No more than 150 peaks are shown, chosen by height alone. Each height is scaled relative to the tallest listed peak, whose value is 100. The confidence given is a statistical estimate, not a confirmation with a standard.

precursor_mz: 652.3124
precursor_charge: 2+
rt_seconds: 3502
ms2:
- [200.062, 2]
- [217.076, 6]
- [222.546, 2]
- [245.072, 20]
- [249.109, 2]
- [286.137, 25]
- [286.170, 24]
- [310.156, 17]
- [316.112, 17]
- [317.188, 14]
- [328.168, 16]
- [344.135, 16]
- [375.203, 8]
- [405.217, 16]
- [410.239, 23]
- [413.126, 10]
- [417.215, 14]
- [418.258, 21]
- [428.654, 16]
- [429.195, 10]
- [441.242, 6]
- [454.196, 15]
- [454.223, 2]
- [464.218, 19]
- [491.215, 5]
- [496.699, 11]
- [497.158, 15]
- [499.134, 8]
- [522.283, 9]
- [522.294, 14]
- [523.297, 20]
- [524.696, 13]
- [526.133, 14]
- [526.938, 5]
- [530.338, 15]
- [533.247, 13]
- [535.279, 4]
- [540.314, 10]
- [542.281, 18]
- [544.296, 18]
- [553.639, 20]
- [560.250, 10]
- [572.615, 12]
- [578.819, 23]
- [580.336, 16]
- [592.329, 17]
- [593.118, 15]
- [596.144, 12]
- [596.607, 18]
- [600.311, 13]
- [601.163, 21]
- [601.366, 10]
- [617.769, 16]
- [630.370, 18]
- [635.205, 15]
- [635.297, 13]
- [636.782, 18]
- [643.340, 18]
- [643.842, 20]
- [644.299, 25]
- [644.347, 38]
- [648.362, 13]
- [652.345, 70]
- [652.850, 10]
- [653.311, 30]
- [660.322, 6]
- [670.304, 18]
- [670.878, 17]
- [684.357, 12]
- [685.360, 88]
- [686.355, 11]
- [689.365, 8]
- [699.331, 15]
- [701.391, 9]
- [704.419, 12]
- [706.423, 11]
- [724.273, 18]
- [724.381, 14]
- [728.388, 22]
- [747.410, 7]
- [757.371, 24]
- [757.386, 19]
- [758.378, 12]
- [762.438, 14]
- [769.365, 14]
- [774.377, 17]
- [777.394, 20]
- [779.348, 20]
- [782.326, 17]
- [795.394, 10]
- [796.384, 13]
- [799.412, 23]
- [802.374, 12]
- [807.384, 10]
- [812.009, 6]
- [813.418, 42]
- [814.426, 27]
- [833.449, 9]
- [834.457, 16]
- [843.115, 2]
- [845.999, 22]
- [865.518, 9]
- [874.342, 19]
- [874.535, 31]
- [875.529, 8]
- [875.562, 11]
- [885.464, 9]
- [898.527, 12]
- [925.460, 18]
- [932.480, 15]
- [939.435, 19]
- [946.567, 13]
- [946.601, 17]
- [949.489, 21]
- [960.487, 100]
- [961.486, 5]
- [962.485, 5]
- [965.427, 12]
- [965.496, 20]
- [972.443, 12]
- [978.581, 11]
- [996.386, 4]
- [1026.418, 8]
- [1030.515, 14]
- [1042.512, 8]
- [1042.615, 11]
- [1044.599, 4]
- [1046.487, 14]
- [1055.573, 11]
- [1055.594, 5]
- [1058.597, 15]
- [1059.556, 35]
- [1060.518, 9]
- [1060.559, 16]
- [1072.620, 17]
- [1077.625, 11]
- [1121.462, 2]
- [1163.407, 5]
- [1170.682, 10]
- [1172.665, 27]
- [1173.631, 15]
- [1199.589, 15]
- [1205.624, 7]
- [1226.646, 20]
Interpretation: DEVFQYFISR
Estimated probability: 99%
Formula: C61H86N14O18; Calculated monoisotopic mass: 1302.6245 Da; Explained intensity: 19%; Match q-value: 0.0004; Precursor neutral mass: 1302.610 Da; Order taken from the database: D1-E2, F7-R10
Explained peaks: 522.294 (y4), 685.360 (y5), 813.418 (y6), 960.487 (y7), 1059.556 (y8), 245.072 (b2), 344.135 (b3), 491.215 (b4), 782.326 (b6), 795.394 (y6-H2O), 796.384 (y6-NH3), 1042.512 (y8-NH3), 217.076 (a2), 814.426 (y6 isotope), 961.486 (y7 isotope), 962.485 (y7 2nd isotope), 1060.559 (y8 isotope)
Likely co-fragmented peptide: IDEAILITWTK/2 at m/z 651.86, with 429.195 (b4), 535.279 (y4), 542.281 (b5), 648.362 (y5), 874.535 (y7), 1055.573 (b9)

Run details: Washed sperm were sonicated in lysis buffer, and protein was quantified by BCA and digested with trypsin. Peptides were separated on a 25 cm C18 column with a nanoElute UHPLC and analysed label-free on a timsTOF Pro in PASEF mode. Sample conditions: organism: Macaca fascicularis; material: sperm. Enzyme used for proteolysis: trypsin. The instrument was timsTOF Pro.